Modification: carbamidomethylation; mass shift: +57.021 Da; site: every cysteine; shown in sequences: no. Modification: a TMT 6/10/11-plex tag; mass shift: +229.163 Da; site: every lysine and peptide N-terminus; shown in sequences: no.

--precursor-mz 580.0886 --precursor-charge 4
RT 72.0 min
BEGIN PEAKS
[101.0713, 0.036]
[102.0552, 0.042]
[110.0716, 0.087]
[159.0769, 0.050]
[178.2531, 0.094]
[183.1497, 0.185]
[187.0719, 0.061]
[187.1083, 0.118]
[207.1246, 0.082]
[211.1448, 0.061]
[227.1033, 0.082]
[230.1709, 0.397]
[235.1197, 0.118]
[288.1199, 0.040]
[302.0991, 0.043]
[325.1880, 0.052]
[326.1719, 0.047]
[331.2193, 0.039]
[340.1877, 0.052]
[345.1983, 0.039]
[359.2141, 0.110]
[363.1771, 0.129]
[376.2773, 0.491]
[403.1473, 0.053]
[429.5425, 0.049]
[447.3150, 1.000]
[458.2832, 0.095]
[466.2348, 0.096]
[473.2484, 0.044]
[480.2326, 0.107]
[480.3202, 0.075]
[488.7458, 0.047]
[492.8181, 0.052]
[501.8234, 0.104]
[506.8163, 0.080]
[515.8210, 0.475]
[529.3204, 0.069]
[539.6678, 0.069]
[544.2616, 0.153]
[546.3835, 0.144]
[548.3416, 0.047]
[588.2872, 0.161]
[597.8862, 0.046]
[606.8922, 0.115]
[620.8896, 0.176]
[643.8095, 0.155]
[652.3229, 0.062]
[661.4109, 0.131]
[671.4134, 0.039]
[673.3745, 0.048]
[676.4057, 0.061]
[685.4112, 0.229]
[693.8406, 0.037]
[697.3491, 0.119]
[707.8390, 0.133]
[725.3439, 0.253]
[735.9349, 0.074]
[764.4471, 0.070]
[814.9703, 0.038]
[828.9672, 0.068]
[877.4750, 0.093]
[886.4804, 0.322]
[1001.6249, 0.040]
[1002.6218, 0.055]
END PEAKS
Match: not identified
Precursor neutral mass: 2316.325 Da

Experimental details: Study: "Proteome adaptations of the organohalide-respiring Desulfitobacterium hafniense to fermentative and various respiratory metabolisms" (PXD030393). Sampled organism(s): Desulfitobacterium hafniense DCB-2. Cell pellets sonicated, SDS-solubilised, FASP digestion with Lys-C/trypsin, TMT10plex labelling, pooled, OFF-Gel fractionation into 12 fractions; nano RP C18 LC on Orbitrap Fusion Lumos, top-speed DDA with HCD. Sample conditions: strain: DCB-2; material: cells; extract: OFF-Gel peptide fraction; fraction: 02. Protein cleavage by trypsin. The peptide ions were fragmented by HCD; the mass spectrometer was Orbitrap Fusion Lumos.